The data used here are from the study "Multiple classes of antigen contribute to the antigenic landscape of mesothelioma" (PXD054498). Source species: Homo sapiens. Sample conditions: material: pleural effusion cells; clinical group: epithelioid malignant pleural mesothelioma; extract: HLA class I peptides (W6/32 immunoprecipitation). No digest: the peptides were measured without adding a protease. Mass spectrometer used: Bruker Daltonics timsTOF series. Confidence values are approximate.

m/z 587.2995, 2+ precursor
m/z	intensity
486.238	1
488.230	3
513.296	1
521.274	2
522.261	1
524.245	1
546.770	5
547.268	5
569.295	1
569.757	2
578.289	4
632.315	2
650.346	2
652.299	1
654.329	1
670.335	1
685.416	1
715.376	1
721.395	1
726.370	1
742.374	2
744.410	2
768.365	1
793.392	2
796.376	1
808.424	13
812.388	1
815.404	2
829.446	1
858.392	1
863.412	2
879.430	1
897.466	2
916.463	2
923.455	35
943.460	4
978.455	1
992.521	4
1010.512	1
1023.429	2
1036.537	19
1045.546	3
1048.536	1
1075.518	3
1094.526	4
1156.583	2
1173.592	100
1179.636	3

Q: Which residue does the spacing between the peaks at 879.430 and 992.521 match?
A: The residue mass of leucine or isoleucine (L/I) is 113.084, which matches the gap of 113.091.

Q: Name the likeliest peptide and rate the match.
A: HLDSAQRALY, probability 0.99

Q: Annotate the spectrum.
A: 650.346 y5; 721.395 y6; 923.455 y8; 1036.537 y9; 524.245 b5; 652.299 b6; 879.430 b8; 992.521 b9; 578.289 precursor-H2O++; 1173.592 precursor

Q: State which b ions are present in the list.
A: b5, b6, b8 and b9.

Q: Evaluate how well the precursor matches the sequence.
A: We calculate m/z 587.3042, so the error is -8.0 ppm.

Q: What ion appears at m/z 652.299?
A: It is b6 at m/z 652.299: the first 6 residues (HLDSAQ), charge 1+.